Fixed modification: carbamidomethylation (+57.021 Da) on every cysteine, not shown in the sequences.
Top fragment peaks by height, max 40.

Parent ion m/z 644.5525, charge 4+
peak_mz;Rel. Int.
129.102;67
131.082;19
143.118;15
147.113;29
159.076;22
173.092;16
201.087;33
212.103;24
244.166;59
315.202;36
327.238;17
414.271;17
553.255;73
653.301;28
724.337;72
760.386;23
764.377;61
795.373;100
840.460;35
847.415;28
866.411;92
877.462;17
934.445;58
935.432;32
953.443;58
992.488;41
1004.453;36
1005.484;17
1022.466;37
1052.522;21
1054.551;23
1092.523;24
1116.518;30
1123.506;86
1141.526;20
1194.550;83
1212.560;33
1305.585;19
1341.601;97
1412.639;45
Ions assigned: y1 +K 147.113; y2 +P 244.166; y3 +A 315.202; y7 760.386; y8 +S 847.415; y9 +S 934.445; y10 +A 1005.484; y11 +S 1092.523; b5 653.301; b6 +A 724.337; b7 +A 795.373; b8 +A 866.411; b9 +S 953.443; b11 +ST 1141.526; b12 +A 1212.560; b13 +E 1341.601; b14 +A 1412.639; y1-H2O 129.102; b9-H2O 935.432; b10-H2O 1022.466; b11-H2O 1123.506; b12-H2O 1194.550; internal-AS-CO 131.082; internal-AS 159.076; internal-TA 173.092; internal-EA 201.087
ID: TRHEEAAASSTAEAASASSDTTQAPK
Confidence: confident
Modifications: none
Formula: C102H167N33O45
Explained intensity: 74%
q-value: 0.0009
Precursor neutral mass: 2574.181 Da
Stretches of unproven order: T1-E5, S10-T11, D20-Q23

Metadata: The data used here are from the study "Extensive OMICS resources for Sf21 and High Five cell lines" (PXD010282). Species in the dataset: Spodoptera frugiperda and Trichoplusia ni. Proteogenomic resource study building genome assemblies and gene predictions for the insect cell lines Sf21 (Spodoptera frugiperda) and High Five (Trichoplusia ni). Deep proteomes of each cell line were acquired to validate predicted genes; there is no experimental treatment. Experimental condition: strain: Sf21; material: cells; extract: tryptic peptides, high pH reversed-phase prefractionated; method: MaxQuant Andromeda peak list, HCD FTMS. The proteins had been digested by trypsin. Fragments with a clear isotope pattern were recalculated as singly charged ions.